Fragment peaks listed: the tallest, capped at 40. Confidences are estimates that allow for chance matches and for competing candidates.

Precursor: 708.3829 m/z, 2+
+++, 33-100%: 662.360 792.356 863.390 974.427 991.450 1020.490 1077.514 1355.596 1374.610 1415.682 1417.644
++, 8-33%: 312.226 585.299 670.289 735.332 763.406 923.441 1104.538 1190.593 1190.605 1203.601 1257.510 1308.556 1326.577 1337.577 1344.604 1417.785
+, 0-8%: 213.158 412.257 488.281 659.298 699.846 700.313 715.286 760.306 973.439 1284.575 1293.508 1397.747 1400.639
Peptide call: LVVIQAGDDNLMK (prob. 0.99)
Molecular formula: C61H106N16O20S
Precursor error: +1.6 ppm
Backbone bonds with an ion: 6 of 12
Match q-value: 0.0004
Observed mass: 1414.751 Da
Residues the ladder does not order: L1-V2, D8-K13
Assigned peaks:
863.390: y8
991.450: y9
792.356: y7
974.427: y9-NH3
1104.538: y10
312.226: b3
1203.601: y11
735.332: y6
213.158: b2
973.439: y9-H2O
412.257: VIQA internal

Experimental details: Taxonomy: Mus musculus. The peptides result from digestion with trypsin. These spectra were measured on timsTOF Pro. The software merged each recognised isotope cluster into one peak at charge 1.